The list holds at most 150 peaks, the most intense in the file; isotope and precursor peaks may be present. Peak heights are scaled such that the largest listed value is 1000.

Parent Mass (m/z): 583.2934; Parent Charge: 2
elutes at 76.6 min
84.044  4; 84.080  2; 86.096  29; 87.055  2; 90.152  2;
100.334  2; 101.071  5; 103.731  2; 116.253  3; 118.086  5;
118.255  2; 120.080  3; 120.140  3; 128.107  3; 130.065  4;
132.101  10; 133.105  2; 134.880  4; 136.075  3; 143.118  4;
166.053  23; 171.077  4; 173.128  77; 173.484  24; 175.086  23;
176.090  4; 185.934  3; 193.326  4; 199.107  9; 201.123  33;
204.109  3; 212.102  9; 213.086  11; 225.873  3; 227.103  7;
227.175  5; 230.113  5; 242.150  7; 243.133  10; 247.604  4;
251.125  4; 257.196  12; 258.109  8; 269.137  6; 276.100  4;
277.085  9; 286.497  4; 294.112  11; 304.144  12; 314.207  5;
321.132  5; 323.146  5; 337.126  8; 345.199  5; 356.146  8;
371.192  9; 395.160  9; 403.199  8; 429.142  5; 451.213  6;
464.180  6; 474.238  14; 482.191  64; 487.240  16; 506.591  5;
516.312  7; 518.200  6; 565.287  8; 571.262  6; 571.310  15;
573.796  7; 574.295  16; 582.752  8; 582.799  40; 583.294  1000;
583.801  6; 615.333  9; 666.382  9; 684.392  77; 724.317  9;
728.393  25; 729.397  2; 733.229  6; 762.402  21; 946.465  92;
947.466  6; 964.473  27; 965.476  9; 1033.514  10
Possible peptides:
#1 SLLQEISTQM[Oxidation] - secure
Chemical formula: C48H84N12O19S | Monoisotopic mass: 1164.5696 Da | Mass error: +2.2 ppm | Explained intensity: 71% | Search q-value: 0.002 | Source protein: Serine/threonine-protein kinase SMG1 (SMG1, Q96Q15) | Organism: Homo sapiens | Observed mass: 1164.572 Da
Peak identities: 84.044 is imm E-H2O, 86.096 is imm L/I, 101.071 is imm Q, 166.053 is y1, 173.128 is a2, 201.123 is b2, 227.175 is int LL, 230.113 is y2-CH4SO, 242.150 is int LQ, 243.133 is int EI, 258.109 is int QE, 276.100 is y2-H2O, 277.085 is y2-NH3, 294.112 is y2, 314.207 is b3, 371.192 is int LQE, 395.160 is y3, 464.180 is y4-H2O, 482.191 is y4, 571.310 is b5, 583.294 is precursor^2, 583.801 is precursor^2 M+1, 666.382 is b6-H2O, 684.392 is b6, 724.317 is y6

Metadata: The sample was taken from Homo sapiens. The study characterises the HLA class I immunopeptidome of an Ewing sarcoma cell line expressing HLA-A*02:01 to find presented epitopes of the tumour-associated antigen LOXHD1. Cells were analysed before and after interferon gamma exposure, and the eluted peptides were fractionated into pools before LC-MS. The sample: run type: fraction series; strain: SK-N-MC expressing HLA-A*02:01; material: cells; health: Ewing sarcoma; treatment: untreated; extract: HLA class I peptides (bb7.2 immunoprecipitation); fraction: 3. Protease digestion: not performed. Spectrometer: Orbitrap Fusion.